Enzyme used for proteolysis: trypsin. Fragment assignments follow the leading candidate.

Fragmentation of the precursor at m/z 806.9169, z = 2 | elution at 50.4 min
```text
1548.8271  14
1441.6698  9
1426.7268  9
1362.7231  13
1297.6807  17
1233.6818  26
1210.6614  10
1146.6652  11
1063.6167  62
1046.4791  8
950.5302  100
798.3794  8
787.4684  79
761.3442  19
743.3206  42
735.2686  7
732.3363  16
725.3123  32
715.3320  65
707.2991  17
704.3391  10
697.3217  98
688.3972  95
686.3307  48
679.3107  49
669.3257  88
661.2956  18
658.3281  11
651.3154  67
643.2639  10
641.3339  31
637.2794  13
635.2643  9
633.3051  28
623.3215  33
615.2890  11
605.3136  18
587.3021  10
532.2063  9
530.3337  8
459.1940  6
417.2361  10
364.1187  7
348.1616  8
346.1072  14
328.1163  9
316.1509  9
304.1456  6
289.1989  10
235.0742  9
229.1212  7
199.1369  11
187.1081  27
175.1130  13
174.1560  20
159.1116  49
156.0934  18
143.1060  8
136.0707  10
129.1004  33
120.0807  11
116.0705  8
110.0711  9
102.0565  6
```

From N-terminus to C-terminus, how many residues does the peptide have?
14 residues long.

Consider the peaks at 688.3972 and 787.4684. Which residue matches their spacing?
It works out to 99.0712, which fits valine (V) (residue mass 99.0684).

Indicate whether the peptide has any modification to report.
Yes, the peptide is modified: oxidation on M5.

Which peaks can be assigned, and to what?
530.3337: y4 | 688.3972: y6 | 787.4684: y7 | 950.5302: y8 | 1063.6167: y9 | 1210.6614: y10 | 1297.6807: y11 | 1426.7268: y12 | 187.1081: b2 | 316.1509: b3 | 1233.6818: y11-64 | 1362.7231: y12-64 | 532.2063: b5-18 | 159.1116: a2 | 346.1072: int ESM[Oxidation]-18 | 348.1616: int SM[Oxidation]L | 364.1187: int ESM[Oxidation] | 102.0565: imm. E

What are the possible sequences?
SVESM[Oxidation]LYVGTILER (0.99)

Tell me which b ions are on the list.
b2 and b3.

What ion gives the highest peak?
The peak at m/z 950.5302 belongs to y8, i.e. the last 8 residues (YVGTILER), charge 1+.

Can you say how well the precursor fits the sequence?
The theoretical m/z is 806.9162, which gives an error of +0.9 ppm.